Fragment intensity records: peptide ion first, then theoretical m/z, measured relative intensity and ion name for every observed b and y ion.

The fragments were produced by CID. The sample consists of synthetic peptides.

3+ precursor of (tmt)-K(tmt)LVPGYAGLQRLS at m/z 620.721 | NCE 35
400.294: 999 b3++
350.760: 569 b2++
1061.574: 519 y10
337.203: 290 y6++
294.218: 210 b1++
799.581: 130 b3
744.436: 90 y7
673.399: 80 y6
477.331: 70 b5++
558.863: 60 b6++
531.291: 50 y10++
594.381: 50 b7++
622.892: 50 b8++
679.434: 50 b9++
700.512: 50 b2
964.521: 40 y9
587.428: 30 b1
503.294: 20 y4
580.825: 20 y11++
743.463: 20 b10++
907.500: 20 y8
821.514: 10 b11++
1160.642: 10 y11

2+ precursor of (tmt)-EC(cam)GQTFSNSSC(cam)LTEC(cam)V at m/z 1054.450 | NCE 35
952.440: 999 b6
1156.461: 729 y10
955.386: 666 y8
1830.784: 541 b14
781.322: 520 y6
1039.472: 520 b7
1600.693: 520 b12
805.371: 479 b5
704.323: 395 b4
1240.547: 395 b9
1487.609: 375 b11
508.207: 354 y4
1153.515: 354 b8
1404.577: 312 y12
1701.741: 312 b13
621.291: 291 y5
868.354: 271 y7
359.213: 250 b1
1303.529: 229 y11
1327.579: 208 b10
407.159: 187 y3
576.265: 125 b3
519.243: 104 b2
1069.429: 62 y9
1749.688: 42 y15

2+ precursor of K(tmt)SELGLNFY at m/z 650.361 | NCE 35
559.824: 999 b8++
857.529: 190 b6
971.572: 170 b7
329.150: 110 y2
486.290: 100 b7++
687.424: 90 b4
574.340: 60 b3
443.193: 50 y3
726.382: 40 y6
744.445: 40 b5
429.268: 30 b6++
613.298: 30 y5
445.297: 20 b2
556.277: 10 y4

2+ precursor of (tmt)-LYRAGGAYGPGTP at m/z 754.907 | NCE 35
697.375: 999 b12++
646.851: 220 b11++
733.456: 80 b4
1138.621: 80 b9
1081.599: 70 b8
569.814: 60 b9++
618.340: 40 b10++
918.536: 30 b7
1166.559: 30 y12
343.254: 20 b1
541.303: 20 b8++
662.419: 20 b3
719.336: 20 y8
1292.695: 20 b11
1393.743: 20 b12
459.772: 10 b7++
506.318: 10 b2
1003.496: 10 y11

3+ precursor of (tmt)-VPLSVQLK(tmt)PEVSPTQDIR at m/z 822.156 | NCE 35
1089.133: 999 b16++
662.442: 973 b8++
1068.615: 947 y17++
1141.585: 532 y10
288.203: 467 y2
329.239: 350 b1
775.490: 195 b10++
868.540: 182 b12++
749.925: 117 y11++
915.489: 117 y8
1323.876: 91 b8
729.389: 78 y6
963.547: 78 y15++
967.590: 78 b14++
1145.675: 78 b17++
853.534: 65 b6
870.496: 65 y13++
966.619: 65 b7
626.407: 52 b4
725.476: 52 b5
806.467: 52 y12++
825.024: 52 b11++
920.031: 52 y14++
539.375: 39 b3
1044.532: 39 y9
1031.619: 26 b15++
1498.843: 26 y11
632.336: 13 y5
710.968: 13 b9++
1020.089: 13 y16++
1611.927: 13 y12

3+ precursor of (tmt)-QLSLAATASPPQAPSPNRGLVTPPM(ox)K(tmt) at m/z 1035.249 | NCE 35
1016.564: 999 y17++
1194.166: 500 b22++
1009.055: 428 b18++
1072.620: 428 b9
1217.160: 357 y22++
742.466: 285 b5
968.038: 285 y16++
1146.123: 285 y20++
1181.641: 285 y21++
1317.218: 285 y24++
1373.760: 285 y25++
813.503: 214 b6
914.551: 214 b7
985.588: 214 b8
1060.080: 214 y18++
1095.599: 214 y19++
1143.642: 214 b21++
1465.821: 214 b13
376.276: 143 y1
558.345: 143 b3
671.429: 143 b4
717.417: 143 y4
819.964: 143 y13++
1273.702: 143 y23++
1364.736: 143 b25++
358.229: 71 b1
818.464: 71 y5
1242.692: 71 b23++

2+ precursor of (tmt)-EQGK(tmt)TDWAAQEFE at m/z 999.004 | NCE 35
851.944: 999 b11++
1117.625: 549 b6
925.478: 539 b12++
559.316: 519 b6++
787.422: 519 b10++
687.875: 280 b8++
723.393: 270 b9++
652.356: 140 b7++
880.384: 110 y7
1445.779: 90 b9
1374.742: 80 b8
901.551: 60 b4
1303.705: 60 b7
359.213: 30 b1
487.271: 30 b2
623.267: 20 y5
1510.738: 20 y11
544.293: 10 b3
552.230: 10 y4
1453.716: 10 y10
1573.838: 10 b10
1638.796: 10 y12

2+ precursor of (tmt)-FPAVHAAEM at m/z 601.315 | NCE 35
526.790: 999 b8++
462.269: 450 b7++
426.750: 430 b6++
391.232: 200 b5++
644.397: 140 b4
545.328: 70 b3
781.456: 70 b5
558.234: 60 y5
377.239: 30 b1
825.392: 20 y8
413.200: 10 y8++
421.175: 10 y4
852.493: 10 b6
923.530: 10 b7

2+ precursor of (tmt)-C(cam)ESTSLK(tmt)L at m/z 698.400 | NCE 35
632.852: 999 b7++
877.556: 519 y6
519.243: 430 b2
602.444: 340 y3
489.360: 300 y2
1006.598: 290 y7
907.439: 250 b6
390.201: 210 b1
790.524: 180 y5
794.355: 180 b5
606.275: 160 b3
707.323: 80 b4
503.803: 20 y7++
345.242: 10 y4++

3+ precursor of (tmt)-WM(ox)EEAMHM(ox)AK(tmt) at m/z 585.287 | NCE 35
447.313: 999 y2
654.275: 799 b8++
366.207: 599 y4++
594.348: 599 y3
1023.448: 599 b6
376.276: 400 y1
531.767: 400 y7++
689.793: 400 b9++
892.407: 400 b5
467.246: 200 y6++
692.328: 200 b3
731.407: 200 y4
821.370: 200 b4

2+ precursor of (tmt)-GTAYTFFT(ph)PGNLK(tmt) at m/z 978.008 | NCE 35
757.477: 999 y5
938.491: 549 y6
376.276: 110 y1
870.456: 90 b6
1017.524: 80 b7
723.387: 70 b5
622.340: 60 b4
489.360: 40 y2
603.403: 40 y3
459.276: 30 b3
660.424: 30 y4
1579.740: 30 b12
748.873: 20 y10++
834.915: 20 y12++
1085.559: 20 y7
1198.538: 20 b8
1232.628: 20 y8
1333.675: 20 y9
1466.656: 20 b11
388.239: 10 b2
784.392: 10 y11++
1352.613: 10 b10
1496.739: 10 y10

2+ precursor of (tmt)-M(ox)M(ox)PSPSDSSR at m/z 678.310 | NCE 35
349.183: 999 y3
648.295: 579 y6
1007.438: 549 b7
832.380: 220 y8
524.241: 100 b2
377.206: 90 b1
979.415: 90 y9
708.326: 50 b4
892.411: 50 b6
464.210: 40 y4
1181.502: 40 b9
1094.470: 30 b8
262.151: 20 y2
621.294: 20 b3
490.211: 10 y9++
551.242: 10 y5